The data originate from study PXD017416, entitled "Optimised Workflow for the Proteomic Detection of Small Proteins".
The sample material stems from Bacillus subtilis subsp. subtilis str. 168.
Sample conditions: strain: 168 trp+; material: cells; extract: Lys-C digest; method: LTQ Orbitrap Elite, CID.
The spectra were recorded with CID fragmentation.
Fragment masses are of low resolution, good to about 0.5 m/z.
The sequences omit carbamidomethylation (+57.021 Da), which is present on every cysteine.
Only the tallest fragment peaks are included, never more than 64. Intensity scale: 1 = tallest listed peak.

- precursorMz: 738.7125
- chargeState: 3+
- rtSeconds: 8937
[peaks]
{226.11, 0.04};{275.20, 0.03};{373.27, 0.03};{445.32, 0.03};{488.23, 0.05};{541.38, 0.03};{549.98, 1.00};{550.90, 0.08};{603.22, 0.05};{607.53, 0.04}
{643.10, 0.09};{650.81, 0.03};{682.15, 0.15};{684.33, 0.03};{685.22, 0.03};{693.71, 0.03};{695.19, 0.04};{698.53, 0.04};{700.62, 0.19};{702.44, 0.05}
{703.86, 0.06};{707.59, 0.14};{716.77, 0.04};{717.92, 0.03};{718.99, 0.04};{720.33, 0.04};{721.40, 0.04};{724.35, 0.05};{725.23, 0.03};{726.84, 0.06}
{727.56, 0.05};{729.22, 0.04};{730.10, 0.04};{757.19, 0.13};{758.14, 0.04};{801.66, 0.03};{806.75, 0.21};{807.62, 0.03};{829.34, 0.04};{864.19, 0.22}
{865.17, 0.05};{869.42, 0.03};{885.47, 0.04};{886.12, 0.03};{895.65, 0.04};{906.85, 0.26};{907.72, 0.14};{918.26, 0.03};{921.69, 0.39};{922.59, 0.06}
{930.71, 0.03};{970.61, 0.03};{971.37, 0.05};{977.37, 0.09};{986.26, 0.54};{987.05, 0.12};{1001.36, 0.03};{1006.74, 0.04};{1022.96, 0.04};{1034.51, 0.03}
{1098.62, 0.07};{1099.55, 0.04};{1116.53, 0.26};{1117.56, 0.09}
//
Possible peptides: {"DKEDDVVEADIRGVVEAVAGK": 0.90, "DKEDDVVEADIRGVVEAAVGK": 0.10}
Different peptides fit this precursor.
PTMs: none
Formula: C93H156N26O36
Calculated mass: 2213.1176 Da
Precursor mass error: -0.9 ppm
Share of listed intensity explained: 63%
Backbone bonds with an ion: 12 of 20
Protein: Deoxyribose-phosphate aldolase (deoC, P39121)
Protein positions: 99-119
Assigned peaks under the best match: y11++ (549.98) | y19++ (986.26) | y18++ (921.69) | b10+ (1116.53) | y17++ (864.19) | y16++ (806.75) | y20+++ (700.62) | y14++ (707.59) | y15++ (757.19) | y13++ (643.10) | b10+ M+1 (1117.56) | y19-H2O++ or y19-NH3++ (977.37) | b6+ (702.44) | b5+ (603.22) | b4+ (488.23) | b16++ (885.47) | y12++ (607.53) | y3+ (275.20) | b18++ (970.61) | b9+ (1001.36) | y5+ (445.32) | b3+ (373.27)